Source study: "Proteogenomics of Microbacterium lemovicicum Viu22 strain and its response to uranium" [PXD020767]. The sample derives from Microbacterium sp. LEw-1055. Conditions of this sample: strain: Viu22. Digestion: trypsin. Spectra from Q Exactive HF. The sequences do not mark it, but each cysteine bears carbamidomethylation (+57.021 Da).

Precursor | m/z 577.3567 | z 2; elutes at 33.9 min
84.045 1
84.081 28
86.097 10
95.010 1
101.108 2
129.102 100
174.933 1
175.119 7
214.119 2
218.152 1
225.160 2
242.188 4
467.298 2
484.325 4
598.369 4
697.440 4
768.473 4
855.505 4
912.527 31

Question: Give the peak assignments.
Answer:
175.119  y1 +R
484.325  y4 +PVL
598.369  y5 +N
697.440  y6 +V
768.473  y7 +A
855.505  y8 +S
912.527  y9 +G
242.188  b2 +IK
467.298  y4-NH3
225.160  b2-NH3
84.081  imm K-NH3
86.097  imm L/I
101.108  imm K

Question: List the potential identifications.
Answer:
* IKGSAVNPVLR (99%)

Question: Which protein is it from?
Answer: Isocitrate dehydrogenase [NADP] (NS220_11860, A0A147EVQ0, Microbacterium testaceum), residues 129 to 139; number of other genes with the same peptide: 6.

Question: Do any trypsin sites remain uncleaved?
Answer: Missed cleavages: 1; C-terminal to K2.

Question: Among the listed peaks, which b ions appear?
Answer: b2.